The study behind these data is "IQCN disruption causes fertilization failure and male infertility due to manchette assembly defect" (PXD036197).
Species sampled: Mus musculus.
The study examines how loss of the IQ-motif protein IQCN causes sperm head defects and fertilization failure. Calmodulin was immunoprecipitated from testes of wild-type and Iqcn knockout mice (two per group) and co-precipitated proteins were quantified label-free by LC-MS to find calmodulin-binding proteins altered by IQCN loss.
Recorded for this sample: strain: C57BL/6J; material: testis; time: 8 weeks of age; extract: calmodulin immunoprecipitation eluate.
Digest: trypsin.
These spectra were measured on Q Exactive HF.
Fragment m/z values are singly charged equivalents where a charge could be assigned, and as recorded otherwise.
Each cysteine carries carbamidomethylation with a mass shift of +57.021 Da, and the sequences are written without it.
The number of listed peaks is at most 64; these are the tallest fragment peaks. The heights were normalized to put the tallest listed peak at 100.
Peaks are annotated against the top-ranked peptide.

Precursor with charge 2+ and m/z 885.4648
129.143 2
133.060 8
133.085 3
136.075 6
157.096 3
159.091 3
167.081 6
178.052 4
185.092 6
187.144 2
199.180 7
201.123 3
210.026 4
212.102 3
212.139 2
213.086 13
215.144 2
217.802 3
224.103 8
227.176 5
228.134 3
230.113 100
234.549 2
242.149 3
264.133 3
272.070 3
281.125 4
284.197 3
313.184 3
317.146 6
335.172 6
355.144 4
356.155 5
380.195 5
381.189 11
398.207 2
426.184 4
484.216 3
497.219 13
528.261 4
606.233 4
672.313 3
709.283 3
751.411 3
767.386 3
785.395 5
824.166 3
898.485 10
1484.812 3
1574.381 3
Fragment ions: y1 = 133.060 | y2 = 230.113 | y3 = 317.146 | b2 = 227.176 | b3 = 284.197 | b7 = 751.411 | b8 = 898.485 | y2-H2O = 212.102 | y2-NH3 = 213.086 | y4-H2O = 356.155 | y5-H2O = 484.216 | a2 = 199.180 | SP-CO internal = 157.096 | SP-H2O internal = 167.081 | SP internal = 185.092 | SL internal = 201.123 | IQ internal = 242.149 | PPW internal = 381.189 | PPWF internal = 528.261 | PPWFGS internal = 672.313 | immonium W = 159.091
Hits:
* LIGSPPWFGSLIQGSPN (very likely)
Modified residues: none
Molecular formula: C83H124N20O23
Calculated mass: 1768.9148 Da
Precursor mass error: +0.1 ppm
From protein: Inactive serine/threonine-protein kinase TEX14 (Tex14, Q7M6U3)
Protein's organism: Mus musculus
Peptide ends: one end was not made by the enzyme
Residues whose order the peaks leave open: S4-W7, G9-G14